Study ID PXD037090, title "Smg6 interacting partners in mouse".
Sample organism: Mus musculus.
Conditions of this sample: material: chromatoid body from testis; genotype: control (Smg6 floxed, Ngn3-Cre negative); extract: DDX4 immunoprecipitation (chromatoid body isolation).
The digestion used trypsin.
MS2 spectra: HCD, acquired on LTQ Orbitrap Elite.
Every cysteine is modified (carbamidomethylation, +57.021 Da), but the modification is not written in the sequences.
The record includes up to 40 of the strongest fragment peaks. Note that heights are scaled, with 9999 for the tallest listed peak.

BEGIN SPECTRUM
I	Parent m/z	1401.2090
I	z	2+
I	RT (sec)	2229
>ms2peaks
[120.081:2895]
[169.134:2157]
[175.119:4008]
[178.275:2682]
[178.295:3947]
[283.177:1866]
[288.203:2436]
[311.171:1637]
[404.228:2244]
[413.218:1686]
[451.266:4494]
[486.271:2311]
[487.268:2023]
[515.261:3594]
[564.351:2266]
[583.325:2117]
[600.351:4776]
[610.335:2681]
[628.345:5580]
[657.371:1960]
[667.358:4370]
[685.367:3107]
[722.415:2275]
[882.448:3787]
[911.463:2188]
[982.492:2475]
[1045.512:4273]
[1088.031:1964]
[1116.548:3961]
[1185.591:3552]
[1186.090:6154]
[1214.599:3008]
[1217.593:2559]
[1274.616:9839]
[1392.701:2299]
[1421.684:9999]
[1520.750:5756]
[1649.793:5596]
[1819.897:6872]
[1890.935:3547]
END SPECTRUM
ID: LGFGGPVGPEAGLEVFGTAYCSALYLR
Probability: 0.90
Monoisotopic mass: 2800.3894 Da | Precursor error: +5.0 ppm | Protein match: Glycerol-3-phosphate phosphatase (Pgp, Q8CHP8) | Position in protein: 84-110 | Organism: Mus musculus | Measured neutral mass: 2800.403 Da | Order not fixed by the main ion series: L1-G5, P6-V7, P9-E10, G12-L13, S22-A23
Fragment assignments: F immonium at 120.081 | y1 at 175.119 | y2 at 288.203 | int. GGPV at 311.171 | y3 at 451.266 | y4 at 564.351 | a7 at 600.351 | b7-H2O at 610.335 | b7 at 628.345 | a8 at 657.371 | b8-H2O at 667.358 | b8 at 685.367 | y6 at 722.415 | y7 at 882.448 | b10 at 911.463 | b11 at 982.492 | y8 at 1045.512 | y9 at 1116.548 | y22++ at 1185.591 | y22++ isotope at 1186.090 | y10 at 1217.593 | y11 at 1274.616 | prec-NH3++ at 1392.701 | y12 at 1421.684 | y13 at 1520.750 | y14 at 1649.793 | y16 at 1819.897 | y17 at 1890.935